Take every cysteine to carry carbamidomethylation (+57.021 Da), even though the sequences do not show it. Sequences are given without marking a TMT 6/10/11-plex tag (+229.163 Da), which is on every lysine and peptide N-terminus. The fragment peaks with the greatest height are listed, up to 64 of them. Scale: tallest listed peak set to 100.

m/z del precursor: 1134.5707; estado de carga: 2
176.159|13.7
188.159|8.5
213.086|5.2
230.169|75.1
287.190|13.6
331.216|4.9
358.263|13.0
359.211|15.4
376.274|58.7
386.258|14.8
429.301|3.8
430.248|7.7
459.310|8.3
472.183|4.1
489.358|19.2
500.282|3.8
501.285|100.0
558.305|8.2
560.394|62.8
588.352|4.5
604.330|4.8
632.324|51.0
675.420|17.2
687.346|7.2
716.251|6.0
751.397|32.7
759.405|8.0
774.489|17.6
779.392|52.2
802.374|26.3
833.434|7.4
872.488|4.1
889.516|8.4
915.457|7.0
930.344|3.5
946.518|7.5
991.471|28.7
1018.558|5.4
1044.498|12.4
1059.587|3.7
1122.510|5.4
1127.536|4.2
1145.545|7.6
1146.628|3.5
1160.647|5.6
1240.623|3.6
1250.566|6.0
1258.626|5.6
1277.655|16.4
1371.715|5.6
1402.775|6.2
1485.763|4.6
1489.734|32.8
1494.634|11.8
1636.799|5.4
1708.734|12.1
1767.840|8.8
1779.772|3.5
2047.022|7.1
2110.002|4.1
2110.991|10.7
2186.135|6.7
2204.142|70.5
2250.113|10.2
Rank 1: EAQEDLETLLNM(+15.99)EMK (prob. 0.65); EAQEDLETLLNMEM(+15.99)K (prob. 0.25)
Species: Nematostella vectensis | Precursor neutral mass: 2267.127 Da
Fragment assignments (top candidate):
376.27 → y1
359.21 → b1
430.25 → b2
558.31 → b3
687.35 → b4
802.37 → b5
915.46 → b6
1044.50 → b7
1145.55 → b8
1258.63 → b9
1371.72 → b10
1485.76 → b11
358.26 → y1-H2O
833.43 → y5-CH4SO
946.52 → y6-CH4SO
1160.65 → y8-CH4SO
1402.78 → y10-CH4SO
1127.54 → b8-H2O
1240.62 → b9-H2O
331.22 → a1
230.17 → tag ion

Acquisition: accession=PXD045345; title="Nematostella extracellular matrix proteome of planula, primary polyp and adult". Derived from Nematostella vectensis. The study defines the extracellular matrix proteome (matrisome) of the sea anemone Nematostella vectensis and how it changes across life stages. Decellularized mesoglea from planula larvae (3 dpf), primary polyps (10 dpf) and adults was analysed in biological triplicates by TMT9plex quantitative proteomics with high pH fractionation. Recorded for this sample: material: decellularized mesoglea (extracellular matrix). The peptides come from proteins digested with trypsin. The instrument in this experiment was Q Exactive.